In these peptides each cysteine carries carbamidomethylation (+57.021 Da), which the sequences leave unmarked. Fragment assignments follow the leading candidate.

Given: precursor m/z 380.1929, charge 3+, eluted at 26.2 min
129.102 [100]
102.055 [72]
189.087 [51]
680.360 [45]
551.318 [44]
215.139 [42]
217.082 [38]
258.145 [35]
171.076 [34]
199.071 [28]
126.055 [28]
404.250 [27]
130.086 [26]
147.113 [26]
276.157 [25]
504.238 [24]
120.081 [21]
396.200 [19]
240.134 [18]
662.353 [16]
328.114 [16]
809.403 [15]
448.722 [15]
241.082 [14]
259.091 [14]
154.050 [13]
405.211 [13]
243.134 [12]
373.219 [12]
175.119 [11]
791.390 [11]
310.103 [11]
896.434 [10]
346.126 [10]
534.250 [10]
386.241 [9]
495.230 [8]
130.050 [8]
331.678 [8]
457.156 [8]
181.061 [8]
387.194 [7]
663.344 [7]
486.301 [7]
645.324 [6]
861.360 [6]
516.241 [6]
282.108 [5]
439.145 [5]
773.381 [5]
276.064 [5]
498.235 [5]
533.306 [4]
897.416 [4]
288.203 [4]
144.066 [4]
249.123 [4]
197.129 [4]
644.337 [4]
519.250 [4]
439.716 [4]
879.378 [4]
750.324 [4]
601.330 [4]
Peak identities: 102.055 (immonium E); 120.081 (immonium F); 129.102 (y1-H2O); 130.086 (y1-NH3); 147.113 (y1); 189.087 (internal-ES-CO); 199.071 (internal-ES-H2O); 215.139 (a2); 217.082 (internal-ES); 241.082 (internal-EE-H2O); 243.134 (b2); 258.145 (y2-H2O); 259.091 (internal-EE); 276.157 (y2); 328.114 (internal-ESE-H2O); 331.678 (y5-H2O++); 346.126 (internal-ESE); 386.241 (y3-H2O); 396.200 (y6-H2O++); 404.250 (y3); 405.211 (internal-EFK); 439.716 (y7-H2O++); 448.722 (y7++); 504.238 (y8-H2O++); 533.306 (y4-H2O); 551.318 (y4); 662.353 (y5-H2O); 680.360 (y5); 791.390 (y6-H2O); 809.403 (y6); 896.434 (y7)
Top candidate: IESEEFKEK
Match confidence: confident, 99%
Modified residues: none | Formula: C50H79N11O19 | Monoisotopic mass: 1137.5554 Da | Share of listed intensity explained: 75% | Backbone bonds with an ion: 7 of 8 | Protein match: BolA-like protein 3 (BOLA3, Q53S33) | Location: 67-75 | Organism: Homo sapiens | Precursor neutral mass: 1137.557 Da

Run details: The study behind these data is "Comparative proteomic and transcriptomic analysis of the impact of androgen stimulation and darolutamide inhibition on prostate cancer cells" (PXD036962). The sample originates from Homo sapiens. The sample: strain: VCaP; material: prostate cancer cell line. The digesting enzyme was trypsin. The instrument was Q Exactive Plus, and the fragmentation method was HCD.